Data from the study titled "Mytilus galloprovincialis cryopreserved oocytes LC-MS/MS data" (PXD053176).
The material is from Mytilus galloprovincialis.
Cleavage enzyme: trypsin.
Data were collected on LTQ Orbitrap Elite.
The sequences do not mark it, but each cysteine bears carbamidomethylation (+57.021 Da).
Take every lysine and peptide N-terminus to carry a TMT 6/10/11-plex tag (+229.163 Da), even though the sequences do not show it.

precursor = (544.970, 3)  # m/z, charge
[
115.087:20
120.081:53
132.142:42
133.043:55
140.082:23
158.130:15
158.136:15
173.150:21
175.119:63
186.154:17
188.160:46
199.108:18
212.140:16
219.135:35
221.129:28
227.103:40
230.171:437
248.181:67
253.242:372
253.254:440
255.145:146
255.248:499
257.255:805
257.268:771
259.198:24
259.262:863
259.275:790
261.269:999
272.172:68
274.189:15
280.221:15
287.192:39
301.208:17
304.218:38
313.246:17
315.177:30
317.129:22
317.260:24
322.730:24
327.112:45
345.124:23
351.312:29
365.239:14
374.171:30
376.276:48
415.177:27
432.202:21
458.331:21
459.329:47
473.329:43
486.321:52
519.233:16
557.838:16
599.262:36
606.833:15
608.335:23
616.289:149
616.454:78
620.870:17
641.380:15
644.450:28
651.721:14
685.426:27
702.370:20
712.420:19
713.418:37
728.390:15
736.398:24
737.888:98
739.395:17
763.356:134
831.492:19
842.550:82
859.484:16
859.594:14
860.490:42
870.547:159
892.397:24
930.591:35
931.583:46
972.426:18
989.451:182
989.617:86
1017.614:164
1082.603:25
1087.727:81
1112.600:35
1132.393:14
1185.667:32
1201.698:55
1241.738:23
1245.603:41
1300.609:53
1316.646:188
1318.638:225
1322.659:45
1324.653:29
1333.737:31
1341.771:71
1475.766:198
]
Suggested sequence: GKPEFPSCPR
Reliability: high
Modifications: only the fixed ones
Molecular formula: C67[13C]8H119N17[15N]2O19S
Intensity explained: 21%
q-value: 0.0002
Observed mass: 1631.888 Da
Order not fixed by the main ion series: none
Labelled peaks:
y1: 175.119
y2: 272.172
y3: 432.202
y4: 519.233
y5: 616.289
y6: 763.356
y7: 892.397
y8: 989.451
b1: 287.192
b2: 644.450
b2^2+: 322.730
b4: 870.547
b5: 1017.614
b6^2+: 557.838
b7: 1201.698
y2-NH3: 255.145
y3-NH3: 415.177
y5-NH3: 599.262
y8-NH3: 972.426
a1: 259.198
a2: 616.454
a4: 842.550
a5: 989.617
imm F: 120.081
imm C(cam): 133.043
whole tag: 230.171